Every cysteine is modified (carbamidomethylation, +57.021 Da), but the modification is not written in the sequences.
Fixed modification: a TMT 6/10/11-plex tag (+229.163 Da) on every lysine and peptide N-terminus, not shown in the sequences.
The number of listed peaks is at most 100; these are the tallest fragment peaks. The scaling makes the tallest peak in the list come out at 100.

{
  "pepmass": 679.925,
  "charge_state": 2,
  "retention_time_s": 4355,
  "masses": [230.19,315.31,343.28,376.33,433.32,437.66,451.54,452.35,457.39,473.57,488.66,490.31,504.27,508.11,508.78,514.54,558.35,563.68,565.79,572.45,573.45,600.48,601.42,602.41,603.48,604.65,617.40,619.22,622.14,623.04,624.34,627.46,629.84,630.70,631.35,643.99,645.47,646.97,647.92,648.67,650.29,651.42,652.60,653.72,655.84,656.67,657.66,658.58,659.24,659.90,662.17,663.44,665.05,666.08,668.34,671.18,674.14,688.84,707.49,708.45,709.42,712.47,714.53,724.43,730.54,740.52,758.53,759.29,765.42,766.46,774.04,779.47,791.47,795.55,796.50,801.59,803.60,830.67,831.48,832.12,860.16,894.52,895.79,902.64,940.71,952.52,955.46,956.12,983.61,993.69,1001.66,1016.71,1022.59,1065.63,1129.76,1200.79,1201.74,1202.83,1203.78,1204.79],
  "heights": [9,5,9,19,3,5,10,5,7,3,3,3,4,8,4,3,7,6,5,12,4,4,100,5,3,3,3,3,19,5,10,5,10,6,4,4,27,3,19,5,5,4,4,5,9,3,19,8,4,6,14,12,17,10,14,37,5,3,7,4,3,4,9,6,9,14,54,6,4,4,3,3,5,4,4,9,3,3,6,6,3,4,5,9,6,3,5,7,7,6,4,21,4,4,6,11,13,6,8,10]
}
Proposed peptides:
#1 LNTSLPQK (leaning)
#2 LNTSIPQK (doubtful)
These differ only by I and L, which have the same mass.
Precursor neutral mass: 1357.835 Da
Annotation (top candidate): a1 at 315.31, b1 at 343.28, y1 at 376.33, b2 at 457.39, b3 at 558.35, y3 at 601.42, y3 M+1 at 602.41, a4 at 617.40, b4-H2O at 627.46, b4 at 645.47, prec-H2O++ at 671.18, y4 at 714.53, a5 at 730.54, b5-H2O at 740.52, b5 at 758.53, y5 at 801.59, y6 at 902.64, b7 at 983.61, y7 at 1016.71

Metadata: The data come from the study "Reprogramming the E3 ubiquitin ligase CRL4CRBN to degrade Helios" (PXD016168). Sample organism: Homo sapiens. Sample conditions: run type: fraction series; strain: Jurkat; material: cells; health: T-cell acute lymphoblastic leukemia cell line; time: 4 hours; tmt channels: vehicle (DMSO) x3, ALV1 1 µM, ALV2 1 µM; fraction: 20. The protease used was trypsin. Run on Orbitrap Fusion Lumos, fragmented with CID. Fragments were measured at unit resolution, so match them within 0.5 m/z.